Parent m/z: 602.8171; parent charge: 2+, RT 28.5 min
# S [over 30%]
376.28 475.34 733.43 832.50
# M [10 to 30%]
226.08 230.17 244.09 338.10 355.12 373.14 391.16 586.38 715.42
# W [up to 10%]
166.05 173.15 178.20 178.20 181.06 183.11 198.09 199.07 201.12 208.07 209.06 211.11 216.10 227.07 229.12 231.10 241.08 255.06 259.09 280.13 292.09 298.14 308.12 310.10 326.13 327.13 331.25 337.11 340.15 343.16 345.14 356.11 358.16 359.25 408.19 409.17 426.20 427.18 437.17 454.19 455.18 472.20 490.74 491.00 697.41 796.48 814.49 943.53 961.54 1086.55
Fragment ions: y4+ at 733.43 | y1+ at 376.28 | y2+ at 475.34 | y5+ at 832.50 | b3-H2O+ at 355.12 | b2-H2O+ at 226.08 | b2+ at 244.09 | y4-H2O+ at 715.42 | b3+ at 373.14 | whole tag at 230.17 | y3-H2O+ at 586.38 | y6+ at 961.54 | internal-EV at 229.12 | internal-EV-CO at 201.12 | b2-NH3+ at 227.07 | internal-EE at 259.09 | b3-NH3+ at 356.11 | b4-H2O+ at 454.19 | y6-H2O+ at 943.53 | a2+ at 216.10 | internal-EVE at 358.16 | internal-EE-H2O at 241.08 | internal-EV-H2O at 211.11 | internal-EVE-H2O at 340.15 | internal-NEV at 343.16 | b4-NH3+ at 455.18 | b4+ at 472.20 | a3+ at 345.14 | y1-NH3+ at 359.25 | y5-H2O+ at 814.49 | internal-EE-CO at 231.10
Potential peptides:
* ENEVEEVK(+229.16) (confidence 99%)
Modified residues: a TMT 6/10/11-plex tag on K8
Formula: C48[13C]4H86N11[15N]O20
Precursor mass error: +0.9 ppm
Explained intensity: 78%
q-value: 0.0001
Protein match: SERPINE1 mRNA-binding protein 1 (Serbp1, Q9CY58)
Protein positions: 273-280
Taxon: Mus musculus

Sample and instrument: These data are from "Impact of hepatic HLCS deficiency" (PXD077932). Derived from Mus musculus. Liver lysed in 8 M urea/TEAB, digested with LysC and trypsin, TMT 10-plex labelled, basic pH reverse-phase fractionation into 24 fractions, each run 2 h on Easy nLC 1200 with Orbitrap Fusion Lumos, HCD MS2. Protease used: trypsin. The fragmentation method was HCD, and the measurements were made on Orbitrap Fusion Lumos.